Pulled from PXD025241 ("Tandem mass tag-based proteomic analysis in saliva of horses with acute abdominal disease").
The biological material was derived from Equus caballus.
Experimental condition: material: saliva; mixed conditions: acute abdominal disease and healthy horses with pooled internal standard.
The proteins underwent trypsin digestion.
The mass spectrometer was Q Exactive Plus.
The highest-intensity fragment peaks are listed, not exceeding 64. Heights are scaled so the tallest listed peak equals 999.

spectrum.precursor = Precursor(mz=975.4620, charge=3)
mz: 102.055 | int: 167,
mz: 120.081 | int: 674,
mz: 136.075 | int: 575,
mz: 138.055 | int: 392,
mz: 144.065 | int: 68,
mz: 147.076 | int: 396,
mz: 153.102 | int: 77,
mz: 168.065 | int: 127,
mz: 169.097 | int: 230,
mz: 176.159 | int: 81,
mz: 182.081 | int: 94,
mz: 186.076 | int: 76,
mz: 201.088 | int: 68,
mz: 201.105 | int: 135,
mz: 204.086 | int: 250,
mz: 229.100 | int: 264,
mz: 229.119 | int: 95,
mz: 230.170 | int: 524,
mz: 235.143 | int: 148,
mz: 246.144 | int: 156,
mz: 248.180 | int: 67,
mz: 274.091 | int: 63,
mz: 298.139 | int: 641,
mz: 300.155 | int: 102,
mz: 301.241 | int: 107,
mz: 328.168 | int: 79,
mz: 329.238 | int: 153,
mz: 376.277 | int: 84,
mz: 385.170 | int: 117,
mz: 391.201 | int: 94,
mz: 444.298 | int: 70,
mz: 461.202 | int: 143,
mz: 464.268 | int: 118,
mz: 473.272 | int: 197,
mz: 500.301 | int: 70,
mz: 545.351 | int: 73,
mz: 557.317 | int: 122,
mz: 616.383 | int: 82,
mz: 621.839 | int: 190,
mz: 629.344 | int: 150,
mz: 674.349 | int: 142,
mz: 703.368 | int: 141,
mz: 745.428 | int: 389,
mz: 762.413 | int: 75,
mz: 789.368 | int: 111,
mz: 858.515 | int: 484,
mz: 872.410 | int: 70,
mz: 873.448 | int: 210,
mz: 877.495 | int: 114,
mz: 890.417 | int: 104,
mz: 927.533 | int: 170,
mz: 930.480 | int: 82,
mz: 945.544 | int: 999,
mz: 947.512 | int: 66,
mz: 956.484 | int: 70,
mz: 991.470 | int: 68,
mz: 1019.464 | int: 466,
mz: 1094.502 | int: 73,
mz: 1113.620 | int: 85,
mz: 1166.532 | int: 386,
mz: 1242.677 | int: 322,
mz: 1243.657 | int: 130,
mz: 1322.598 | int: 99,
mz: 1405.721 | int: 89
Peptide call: [+229.1629]-VNGEC[+57.0215]TEFPMVFDK[+229.1629]TEEDGVY (probable, 90%)
Mods: a TMT 6/10/11-plex tag on the N-terminus, carbamidomethylation on C5 and a TMT 6/10/11-plex tag on K14
Formula: C123[13C]8H196N26[15N]2O43S2
Precursor error: -0.7 ppm
Share of listed intensity explained: 32%
Bonds covered: 9 of 20
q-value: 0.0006
Protein: Major allergen Equ c 1 (Q95182)
Protein positions: 79-99
Taxon: Equus caballus
Precursor neutral mass: 2923.364 Da
Peptide ends: one end was not made by the enzyme
Matched peaks: [(182.081, "y1"), (329.238, "b1"), (500.301, "b3"), (629.344, "b4"), (789.368, "b5"), (890.417, "b6"), (1019.464, "b7"), (1166.532, "b8"), (1322.598, "b19^2"), (872.410, "b6-H2O"), (301.241, "a1"), (991.470, "a7"), (328.168, "internal PMV"), (102.055, "Imm-E"), (120.081, "Imm-F"), (136.075, "Imm-Y"), (230.170, "intact tag")]